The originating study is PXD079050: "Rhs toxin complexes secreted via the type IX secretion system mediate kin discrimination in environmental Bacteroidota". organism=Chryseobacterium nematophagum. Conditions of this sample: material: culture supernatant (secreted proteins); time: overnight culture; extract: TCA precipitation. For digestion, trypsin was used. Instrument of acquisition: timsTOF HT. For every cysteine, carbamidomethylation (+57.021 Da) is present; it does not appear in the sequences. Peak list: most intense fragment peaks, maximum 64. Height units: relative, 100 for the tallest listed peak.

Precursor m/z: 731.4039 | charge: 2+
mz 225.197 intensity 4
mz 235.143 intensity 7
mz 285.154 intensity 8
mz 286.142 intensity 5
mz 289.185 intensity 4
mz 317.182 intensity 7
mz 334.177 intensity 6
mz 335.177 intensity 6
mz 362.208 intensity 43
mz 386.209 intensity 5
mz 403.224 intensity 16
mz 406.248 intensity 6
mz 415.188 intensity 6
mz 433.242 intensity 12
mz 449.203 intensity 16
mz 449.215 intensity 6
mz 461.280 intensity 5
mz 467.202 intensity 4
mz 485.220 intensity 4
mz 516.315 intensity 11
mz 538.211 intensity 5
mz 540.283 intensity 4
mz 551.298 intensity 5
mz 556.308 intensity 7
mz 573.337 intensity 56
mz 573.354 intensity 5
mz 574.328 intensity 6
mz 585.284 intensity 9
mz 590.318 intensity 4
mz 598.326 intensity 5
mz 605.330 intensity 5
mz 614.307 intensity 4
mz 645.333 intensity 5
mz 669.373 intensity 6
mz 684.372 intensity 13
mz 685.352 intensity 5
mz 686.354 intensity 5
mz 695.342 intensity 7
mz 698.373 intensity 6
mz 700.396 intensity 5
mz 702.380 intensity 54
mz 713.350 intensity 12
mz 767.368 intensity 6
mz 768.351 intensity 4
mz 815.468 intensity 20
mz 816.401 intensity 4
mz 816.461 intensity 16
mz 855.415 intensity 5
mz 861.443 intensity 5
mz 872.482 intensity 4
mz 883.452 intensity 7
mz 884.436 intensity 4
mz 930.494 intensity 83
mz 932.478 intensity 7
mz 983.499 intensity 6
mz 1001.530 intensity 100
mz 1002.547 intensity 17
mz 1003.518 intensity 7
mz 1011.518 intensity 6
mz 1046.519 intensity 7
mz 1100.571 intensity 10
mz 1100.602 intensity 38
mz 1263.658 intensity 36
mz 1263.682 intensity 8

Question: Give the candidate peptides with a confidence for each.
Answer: VVYVADLEGLNAAK, probability 99%

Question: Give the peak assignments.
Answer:
286.142 → internal-VAD
289.185 → y3+
334.177 → internal-YVA
362.208 → b3+
386.209 → y4-NH3+
449.203 → internal-YVAD
461.280 → b4+
516.315 → y5+
556.308 → y6-NH3+
573.337 → y6+
684.372 → y7-H2O+
685.352 → y7-NH3+
702.380 → y7+
815.468 → y8+
930.494 → y9+
1001.530 → y10+
1100.602 → y11+
1263.658 → y12+

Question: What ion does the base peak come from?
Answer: The signal at m/z 1001.530 corresponds to y10+, namely the last 10 residues (ADLEGLNAAK), charge 1+.

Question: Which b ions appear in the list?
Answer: b3 and b4.

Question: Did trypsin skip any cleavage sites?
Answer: No.

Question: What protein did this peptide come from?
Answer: Large ribosomal subunit protein uL10 (rplJ, A0A3M7TMI0), residues 22 to 35.